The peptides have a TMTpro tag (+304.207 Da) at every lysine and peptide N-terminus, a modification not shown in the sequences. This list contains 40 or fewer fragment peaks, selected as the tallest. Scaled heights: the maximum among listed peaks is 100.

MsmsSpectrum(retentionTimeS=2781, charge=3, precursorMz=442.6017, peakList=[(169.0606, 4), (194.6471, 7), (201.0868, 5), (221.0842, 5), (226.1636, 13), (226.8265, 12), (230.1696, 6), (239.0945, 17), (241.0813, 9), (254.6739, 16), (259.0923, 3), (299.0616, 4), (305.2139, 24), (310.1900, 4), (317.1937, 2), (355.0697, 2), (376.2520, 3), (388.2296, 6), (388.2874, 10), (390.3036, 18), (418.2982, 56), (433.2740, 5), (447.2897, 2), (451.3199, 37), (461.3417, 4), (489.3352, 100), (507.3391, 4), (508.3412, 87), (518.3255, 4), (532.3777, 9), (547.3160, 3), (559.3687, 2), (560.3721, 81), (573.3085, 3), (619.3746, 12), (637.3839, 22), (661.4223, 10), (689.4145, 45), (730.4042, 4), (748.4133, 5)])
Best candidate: IAAEEGK
ID confidence: highly likely
Modified residues: only the fixed ones | Theoretical neutral mass: 1324.7848 Da | Matched intensity: 84% | Bonds covered: 6 of 6 | Observed mass: 1324.783 Da | Order not fixed by the main ion series: none
Ions assigned: {"201.0868": "internal AE", "226.1636": "y1 2+", "241.0813": "internal EE-H2O", "254.6739": "y2 2+", "259.0923": "internal EE", "305.2139": "tag ion", "310.1900": "y3-H2O 2+", "390.3036": "a1", "418.2982": "b1", "451.3199": "y1", "461.3417": "a2", "489.3352": "b2", "508.3412": "y2", "532.3777": "a3", "560.3721": "b3", "619.3746": "y3-H2O", "637.3839": "y3", "661.4223": "a4", "689.4145": "b4", "748.4133": "y4-H2O"}

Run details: Proteins were digested with trypsin. Spectrometer: Orbitrap Fusion Lumos.